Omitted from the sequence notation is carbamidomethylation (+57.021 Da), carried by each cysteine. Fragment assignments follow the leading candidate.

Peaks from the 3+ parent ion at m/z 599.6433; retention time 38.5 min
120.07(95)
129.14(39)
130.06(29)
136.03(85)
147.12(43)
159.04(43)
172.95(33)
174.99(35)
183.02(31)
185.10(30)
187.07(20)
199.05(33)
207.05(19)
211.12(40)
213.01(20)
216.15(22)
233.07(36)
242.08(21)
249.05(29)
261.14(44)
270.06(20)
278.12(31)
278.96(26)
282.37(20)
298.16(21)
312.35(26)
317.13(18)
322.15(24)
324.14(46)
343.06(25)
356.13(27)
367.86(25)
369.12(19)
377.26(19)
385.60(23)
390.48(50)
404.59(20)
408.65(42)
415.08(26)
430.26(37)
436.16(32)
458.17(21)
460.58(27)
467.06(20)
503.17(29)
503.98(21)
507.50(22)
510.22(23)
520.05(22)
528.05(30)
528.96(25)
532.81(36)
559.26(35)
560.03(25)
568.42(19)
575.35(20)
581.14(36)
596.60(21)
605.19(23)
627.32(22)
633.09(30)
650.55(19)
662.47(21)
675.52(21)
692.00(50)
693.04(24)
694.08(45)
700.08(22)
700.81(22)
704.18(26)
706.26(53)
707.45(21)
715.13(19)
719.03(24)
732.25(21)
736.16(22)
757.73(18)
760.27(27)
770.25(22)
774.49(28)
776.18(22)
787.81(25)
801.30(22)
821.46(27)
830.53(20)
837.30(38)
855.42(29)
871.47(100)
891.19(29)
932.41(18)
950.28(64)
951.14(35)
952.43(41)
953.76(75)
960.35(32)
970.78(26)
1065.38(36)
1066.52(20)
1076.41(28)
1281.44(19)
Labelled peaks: 147.12 = y1 +K | 317.13 = y3 +GI | 159.04 = y3++ | 430.26 = y4 +L | 559.26 = y5 +E | 706.26 = y6 +F | 837.30 = y7 +M | 952.43 = y8 +D | 1065.38 = y9 +L | 261.14 = b2 +IF | 732.25 = b6 | 960.35 = b8 +LD | 129.14 = y1-H2O | 233.07 = a2 | 120.07 = Imm-F | 707.45 = y6 M+1 | 1066.52 = y9 M+1
Likeliest peptide: IFENEVLDMFELGIK (secure)
Elemental formula: C83H129N17O25S
Mass error: +0.8 ppm
Share of listed intensity explained: 21%
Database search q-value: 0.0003
Measured neutral mass: 1795.908 Da

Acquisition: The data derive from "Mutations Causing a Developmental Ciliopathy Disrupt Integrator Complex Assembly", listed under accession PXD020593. Species in the dataset: Drosophila melanogaster and Homo sapiens. The sample: strain: S2. Enzymatic digestion was performed using trypsin. Measurements were performed with Orbitrap Fusion as the instrument. Low-resolution MS/MS; allow 0.5 m/z on fragment masses.